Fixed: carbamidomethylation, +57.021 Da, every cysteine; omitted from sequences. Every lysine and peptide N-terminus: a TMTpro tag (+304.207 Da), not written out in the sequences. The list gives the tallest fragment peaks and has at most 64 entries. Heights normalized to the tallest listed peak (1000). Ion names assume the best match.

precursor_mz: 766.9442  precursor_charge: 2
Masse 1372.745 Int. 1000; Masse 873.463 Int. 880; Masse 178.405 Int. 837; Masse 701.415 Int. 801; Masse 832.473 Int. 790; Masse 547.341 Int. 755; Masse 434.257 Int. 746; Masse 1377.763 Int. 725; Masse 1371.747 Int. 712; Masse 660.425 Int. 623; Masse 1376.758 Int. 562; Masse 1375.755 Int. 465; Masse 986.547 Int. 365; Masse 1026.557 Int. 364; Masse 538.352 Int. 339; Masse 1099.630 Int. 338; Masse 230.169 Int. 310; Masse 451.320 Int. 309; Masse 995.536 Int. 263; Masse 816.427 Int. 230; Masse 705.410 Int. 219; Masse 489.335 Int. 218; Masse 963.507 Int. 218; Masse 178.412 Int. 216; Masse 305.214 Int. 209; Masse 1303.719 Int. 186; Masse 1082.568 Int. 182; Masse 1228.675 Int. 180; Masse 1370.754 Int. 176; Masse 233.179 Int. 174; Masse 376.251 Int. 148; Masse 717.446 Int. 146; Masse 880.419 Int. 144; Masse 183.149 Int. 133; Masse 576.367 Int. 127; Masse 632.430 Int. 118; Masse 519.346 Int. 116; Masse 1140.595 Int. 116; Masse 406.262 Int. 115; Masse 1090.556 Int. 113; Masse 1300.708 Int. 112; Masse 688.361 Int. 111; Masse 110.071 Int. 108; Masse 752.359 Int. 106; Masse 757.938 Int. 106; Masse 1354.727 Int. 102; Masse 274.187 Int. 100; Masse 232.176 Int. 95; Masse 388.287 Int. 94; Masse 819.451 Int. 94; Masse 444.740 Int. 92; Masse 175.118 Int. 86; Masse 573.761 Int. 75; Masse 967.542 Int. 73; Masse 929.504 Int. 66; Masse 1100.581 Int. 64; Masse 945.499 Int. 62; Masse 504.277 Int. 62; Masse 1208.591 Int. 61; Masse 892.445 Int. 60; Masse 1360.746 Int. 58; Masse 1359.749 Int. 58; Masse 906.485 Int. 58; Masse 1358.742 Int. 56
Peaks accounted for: 451.320 = y1, 538.352 = y2, 701.415 = y3, 873.463 = y5, 986.547 = y6, 1099.630 = y7, 434.257 = b1, 547.341 = b2, 660.425 = b3, 717.446 = b4, 832.473 = b5, 995.536 = b6, 1082.568 = b7, 406.262 = a1, 519.346 = a2, 632.430 = a3, 967.542 = a6, 757.938 = parent-H2O^2+, 305.214 = cleaved tag
Candidates:
#1 ELIGDYSK, very high, 99%
Modifications: only the fixed ones | Chemical formula: C57[13C]14H115N11[15N]4O21 | Bond coverage: 7 of 7 | From protein: M-phase inducer phosphatase 2 (CDC25B, P30305) | Taxon: Homo sapiens | Neutral mass: 1531.874 Da

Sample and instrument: Sampled organism(s): Homo sapiens. Proteins were cut into peptides with trypsin. The mass spectrometer used was Orbitrap Fusion Lumos, with HCD as the fragmentation method.